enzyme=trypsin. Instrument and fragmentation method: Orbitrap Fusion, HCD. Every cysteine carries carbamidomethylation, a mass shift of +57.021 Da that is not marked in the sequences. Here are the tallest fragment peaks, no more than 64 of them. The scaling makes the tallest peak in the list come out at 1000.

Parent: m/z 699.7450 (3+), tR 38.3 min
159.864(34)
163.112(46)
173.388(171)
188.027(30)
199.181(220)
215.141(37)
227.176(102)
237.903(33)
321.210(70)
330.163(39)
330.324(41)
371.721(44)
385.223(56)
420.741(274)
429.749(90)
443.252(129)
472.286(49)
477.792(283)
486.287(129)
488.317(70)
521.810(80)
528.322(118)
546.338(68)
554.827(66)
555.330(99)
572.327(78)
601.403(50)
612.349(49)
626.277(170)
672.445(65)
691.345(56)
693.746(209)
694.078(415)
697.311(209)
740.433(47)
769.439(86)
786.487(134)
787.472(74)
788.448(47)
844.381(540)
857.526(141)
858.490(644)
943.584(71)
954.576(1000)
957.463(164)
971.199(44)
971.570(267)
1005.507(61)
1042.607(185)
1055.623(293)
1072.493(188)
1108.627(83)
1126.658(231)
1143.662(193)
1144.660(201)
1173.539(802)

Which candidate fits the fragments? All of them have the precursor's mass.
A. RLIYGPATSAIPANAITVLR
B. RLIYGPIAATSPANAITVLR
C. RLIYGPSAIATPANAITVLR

Option C.

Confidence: 0.99
What each peak is:
  199.181 int(LI-CO)
  215.141 int(IT)
  227.176 int(LI)
  385.223 b7-H2O 2+
  420.741 b8-H2O 2+
  429.749 b8 2+
  477.792 y9 2+
  486.287 b9 2+
  488.317 y4
  521.810 b10 2+
  528.322 y10 2+
  546.338 b4
  554.827 y11-H2O 2+
  555.330 y11-NH3 2+
  572.327 b11 2+
  601.403 y5
  612.349 b12-NH3 2+
  672.445 y6
  693.746 precursor-H2O 3+
  694.078 precursor-NH3 3+
  769.439 b7-H2O
  786.487 y7
  857.526 y8
  858.490 b8
  954.576 y9
  971.570 b9
  1042.607 b10
  1055.623 y10
  1108.627 y11-H2O
  1126.658 y11
  1143.662 b11
  1144.660 b11 13C